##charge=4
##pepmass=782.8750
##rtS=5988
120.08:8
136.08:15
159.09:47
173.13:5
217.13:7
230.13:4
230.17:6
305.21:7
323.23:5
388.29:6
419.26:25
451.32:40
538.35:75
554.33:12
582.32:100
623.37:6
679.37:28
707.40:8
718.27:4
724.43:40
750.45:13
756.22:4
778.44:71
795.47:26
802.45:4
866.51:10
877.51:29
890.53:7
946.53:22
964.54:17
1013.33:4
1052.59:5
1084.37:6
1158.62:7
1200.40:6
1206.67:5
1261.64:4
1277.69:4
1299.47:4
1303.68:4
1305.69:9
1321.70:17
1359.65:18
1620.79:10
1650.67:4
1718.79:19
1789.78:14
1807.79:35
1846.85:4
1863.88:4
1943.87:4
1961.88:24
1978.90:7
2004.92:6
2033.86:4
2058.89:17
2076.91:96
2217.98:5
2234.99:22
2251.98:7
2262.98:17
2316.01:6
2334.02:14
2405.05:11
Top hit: [+304.2071]-NYPVVSIEDPFDQDDWAAWSK[+304.2071] + a calcium ion in place of two protons (+37.947 Da) (site open)
Conf.: 90%
Other contenders: none
Source protein: Gamma-enolase (Eno2, P07323)
Species: Rattus norvegicus
Precursor neutral mass: 3127.471 Da
Peak labels: 120.08: immonium F; 136.08: immonium Y; 159.09: immonium W; 305.21: intact tag; 419.26: b1; 451.32: y1; 538.35: y2; 554.33: a2; 582.32: b2; 679.37: b3; 707.40: y3-NH3; 724.43: y3; 750.45: a4; 756.22: internal PFD[+37.9469]QDD; 778.44: b4; 795.47: y4; 866.51: y5; 877.51: b5; 946.53: b6-H2O; 964.54: b6; 1052.59: y6; 1206.67: b8; 1303.68: b9-H2O; 1321.70: b9; 1718.79: b12; 1789.78: y12-H2O; 1807.79: y12; 1846.85: b13; 1943.87: b14-H2O; 1961.88: b14; 2033.86: y14-H2O; 2058.89: b15-H2O; 2076.91: b15; 2234.99: a16; 2251.98: y16; 2262.98: b16; 2316.01: b17-H2O; 2334.02: b17; 2405.05: b18

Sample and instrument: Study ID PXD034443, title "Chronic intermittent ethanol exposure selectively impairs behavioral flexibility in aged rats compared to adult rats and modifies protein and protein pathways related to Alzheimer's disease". Organism(s): Rattus norvegicus. Experimental condition: material: hippocampus; time: aged (70 weeks old at start); tmt mix: ethanol gavage and water gavage rats; fraction: 22. The digesting enzyme was trypsin. Mass spectrometer: Q Exactive HF.